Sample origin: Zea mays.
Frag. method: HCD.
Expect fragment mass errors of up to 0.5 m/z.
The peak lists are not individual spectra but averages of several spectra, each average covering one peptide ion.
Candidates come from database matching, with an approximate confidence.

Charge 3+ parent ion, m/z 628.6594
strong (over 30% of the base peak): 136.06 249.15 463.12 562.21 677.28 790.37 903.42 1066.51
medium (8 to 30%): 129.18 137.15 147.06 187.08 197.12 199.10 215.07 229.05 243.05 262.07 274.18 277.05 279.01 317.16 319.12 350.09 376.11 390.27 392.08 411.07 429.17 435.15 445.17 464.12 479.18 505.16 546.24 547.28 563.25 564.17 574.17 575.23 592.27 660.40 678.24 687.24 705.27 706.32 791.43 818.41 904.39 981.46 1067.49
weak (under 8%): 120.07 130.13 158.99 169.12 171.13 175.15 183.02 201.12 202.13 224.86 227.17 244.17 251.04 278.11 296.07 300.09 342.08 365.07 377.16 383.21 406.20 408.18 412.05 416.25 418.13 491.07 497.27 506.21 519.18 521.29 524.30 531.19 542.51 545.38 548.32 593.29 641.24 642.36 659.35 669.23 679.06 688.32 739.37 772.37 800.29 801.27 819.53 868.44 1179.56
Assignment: ELADYIIYIIDVSGGDK (prob. 99%)
Mods: none
Calculated mass: 1882.9564 Da
Bonds covered: 14 of 16
Order not fixed by the main ion series: E1-L2, A3-D4
Fragment assignments: 136.06 (imm(Y)) | 147.06 (y1) | 215.07 (a2) | 243.05 (b2) | 262.07 (y2) | 319.12 (y3) | 376.11 (y4) | 377.16 (y4 iso1) | 411.07 (b4-H2O) | 412.05 (b4-H2O iso1) | 429.17 (b4) | 445.17 (y5-H2O) | 463.12 (y5) | 464.12 (y5 iso1) | 562.21 (y6) | 563.25 (y6 iso1) | 574.17 (b5-H2O) | 575.23 (b5-H2O iso1) | 592.27 (b5) | 593.29 (b5 iso1) | 659.35 (y7-H2O) | 677.28 (y7) | 678.24 (y7 iso1) | 687.24 (b6-H2O) | 688.32 (b6-H2O iso1) | 705.27 (b6) | 706.32 (b6 iso1) | 772.37 (y8-H2O) | 790.37 (y8) | 791.43 (y8 iso1) | 818.41 (b7) | 819.53 (b7 iso1) | 903.42 (y9) | 904.39 (y9 iso1) | 981.46 (b8) | 1066.51 (y10) | 1067.49 (y10 iso1) | 1179.56 (y11)